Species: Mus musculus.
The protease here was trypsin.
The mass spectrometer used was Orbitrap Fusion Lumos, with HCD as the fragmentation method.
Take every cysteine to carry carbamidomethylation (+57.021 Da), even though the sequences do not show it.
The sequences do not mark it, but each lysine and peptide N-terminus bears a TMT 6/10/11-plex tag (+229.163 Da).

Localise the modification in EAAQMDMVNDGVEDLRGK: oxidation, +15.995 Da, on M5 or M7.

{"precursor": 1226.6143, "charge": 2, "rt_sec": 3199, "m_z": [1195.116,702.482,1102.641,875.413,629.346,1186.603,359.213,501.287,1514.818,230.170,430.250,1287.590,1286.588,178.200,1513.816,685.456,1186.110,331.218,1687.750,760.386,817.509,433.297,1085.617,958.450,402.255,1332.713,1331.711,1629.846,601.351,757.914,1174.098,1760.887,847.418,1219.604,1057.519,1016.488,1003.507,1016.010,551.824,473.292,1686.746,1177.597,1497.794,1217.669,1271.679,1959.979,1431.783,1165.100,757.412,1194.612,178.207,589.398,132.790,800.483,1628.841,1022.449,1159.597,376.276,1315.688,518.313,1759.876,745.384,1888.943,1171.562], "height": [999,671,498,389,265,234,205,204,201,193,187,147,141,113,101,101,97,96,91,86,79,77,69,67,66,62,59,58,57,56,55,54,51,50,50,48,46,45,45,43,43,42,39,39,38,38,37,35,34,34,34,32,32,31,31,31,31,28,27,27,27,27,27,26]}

Placement on M7 fits b5 at 760.386 and b6 at 875.413; placement on M5 does not. Modified at M7: EAAQMDM(ox)VNDGVEDLRGK.

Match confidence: 99%
Fragment matches:
mz,ion
376.276,y1
433.297,y2
589.398,y3
702.482,y4
817.509,y5
1102.641,y8
1217.669,y9
1331.711,y10
359.213,b1
430.250,b2
501.287,b3
629.346,b4
760.386,b5
875.413,b6
1022.449,b7
685.456,y4-NH3
800.483,y5-NH3
1085.617,y8-NH3
1513.816,y12-CH4SO
1628.841,y13-CH4SO
1759.876,y14-CH4SO
958.450,b7-CH4SO
1057.519,b8-CH4SO
1171.562,b9-CH4SO
1286.588,b10-CH4SO
1686.746,b14-CH4SO
331.218,a1
402.255,a2
473.292,a3
601.351,a4
847.418,a6
1194.612,precursor-CH4SO 2+
230.170,tag ion
1287.590,b10-CH4SO M+1
1332.713,y10 M+1
1629.846,y13-CH4SO M+1
1760.887,y14-CH4SO M+1